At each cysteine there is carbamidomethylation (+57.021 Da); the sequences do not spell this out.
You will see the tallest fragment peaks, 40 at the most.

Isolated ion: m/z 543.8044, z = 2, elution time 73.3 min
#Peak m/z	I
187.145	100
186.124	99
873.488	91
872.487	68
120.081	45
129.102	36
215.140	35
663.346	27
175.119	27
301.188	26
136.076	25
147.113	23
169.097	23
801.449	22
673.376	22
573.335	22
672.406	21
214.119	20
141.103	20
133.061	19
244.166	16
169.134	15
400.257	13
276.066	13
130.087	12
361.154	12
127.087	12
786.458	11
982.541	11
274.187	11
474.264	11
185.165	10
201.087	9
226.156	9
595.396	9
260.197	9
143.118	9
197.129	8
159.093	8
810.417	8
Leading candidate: NVSICIVGPK (confidence 99%)
Modifications: only the fixed ones
Chemical formula: C47H83N13O14S
Calculated mass: 1085.5903 Da
Share of listed intensity explained: 40%
Bonds covered: 7 of 9
From protein: Proteasome subunit alpha type (A0A8R1WES0)
Taxon: Bombyx mori
Measured neutral mass: 1085.594 Da
Residues whose order the peaks leave open: N1-V2, C5-I6
What each peak is: 129.102 (y1-H2O) | 130.087 (y1-NH3) | 147.113 (y1) | 186.124 (a2) | 214.119 (b2) | 226.156 (y2-H2O) | 244.166 (y2) | 301.188 (y3) | 361.154 (int. SIC) | 400.257 (y4) | 673.376 (y6) | 786.458 (y7) | 873.488 (y8)

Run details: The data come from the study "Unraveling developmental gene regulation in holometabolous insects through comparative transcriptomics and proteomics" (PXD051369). The sample material stems from Bombyx mori. Conditions of this sample: material: whole animal; time: egg, freshly laid (white); stage: egg. The proteins underwent trypsin digestion. Mass spectrometer Orbitrap Exploris 480, fragmentation HCD.